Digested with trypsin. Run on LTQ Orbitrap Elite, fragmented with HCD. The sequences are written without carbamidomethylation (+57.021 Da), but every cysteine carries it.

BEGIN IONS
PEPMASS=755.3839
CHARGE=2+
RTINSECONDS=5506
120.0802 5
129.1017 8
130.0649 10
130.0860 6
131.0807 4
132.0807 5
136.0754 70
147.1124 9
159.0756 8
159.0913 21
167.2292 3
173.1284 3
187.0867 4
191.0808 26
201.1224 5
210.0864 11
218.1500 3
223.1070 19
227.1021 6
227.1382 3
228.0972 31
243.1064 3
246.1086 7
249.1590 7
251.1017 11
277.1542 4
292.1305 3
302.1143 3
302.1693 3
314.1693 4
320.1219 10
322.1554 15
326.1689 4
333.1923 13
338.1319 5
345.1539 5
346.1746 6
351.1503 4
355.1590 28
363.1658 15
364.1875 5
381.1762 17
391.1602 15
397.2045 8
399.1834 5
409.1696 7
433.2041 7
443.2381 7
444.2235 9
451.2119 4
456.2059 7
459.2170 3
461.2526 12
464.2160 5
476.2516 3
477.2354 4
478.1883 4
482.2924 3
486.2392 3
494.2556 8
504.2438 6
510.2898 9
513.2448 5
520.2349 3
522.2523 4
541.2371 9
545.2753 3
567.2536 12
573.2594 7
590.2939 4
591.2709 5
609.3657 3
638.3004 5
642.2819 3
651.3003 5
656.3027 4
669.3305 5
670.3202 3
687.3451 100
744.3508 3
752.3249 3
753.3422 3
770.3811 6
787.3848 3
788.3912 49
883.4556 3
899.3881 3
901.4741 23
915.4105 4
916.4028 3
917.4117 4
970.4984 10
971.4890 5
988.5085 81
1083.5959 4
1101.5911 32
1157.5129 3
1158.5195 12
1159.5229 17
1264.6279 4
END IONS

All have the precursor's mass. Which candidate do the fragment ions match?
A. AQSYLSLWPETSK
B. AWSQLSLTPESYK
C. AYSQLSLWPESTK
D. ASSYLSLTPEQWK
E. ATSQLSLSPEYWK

Answer: D, ASSYLSLTPEQWK.

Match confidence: 0.99
Ion assignments:
147.1124,y1
333.1923,y2
461.2526,y3
590.2939,y4
687.3451,y5
788.3912,y6
901.4741,y7
988.5085,y8
1101.5911,y9
159.0756,b2
246.1086,b3
409.1696,b4
522.2523,b5
129.1017,y1-H2O
130.0860,y1-NH3
443.2381,y3-H2O
444.2235,y3-NH3
573.2594,y4-NH3
669.3305,y5-H2O
670.3202,y5-NH3
770.3811,y6-H2O
883.4556,y7-H2O
970.4984,y8-H2O
971.4890,y8-NH3
486.2392,y8-NH3++
1083.5959,y9-H2O
228.0972,b3-H2O
391.1602,b4-H2O
504.2438,b5-H2O
591.2709,b6-H2O
131.0807,a2
381.1762,a4
173.1284,internal-LS-CO
201.1224,internal-LS
223.1070,internal-SY-CO
227.1021,internal-PE
249.1590,internal-YL-CO
251.1017,internal-SY
277.1542,internal-YL
302.1693,internal-SLT
320.1219,internal-SSY-H2O
338.1319,internal-SSY
346.1746,internal-SYL-H2O
355.1590,internal-PEQ
364.1875,internal-SYL
456.2059,internal-TPEQ
541.2371,internal-PEQW
136.0754,Imm-Y
159.0913,Imm-W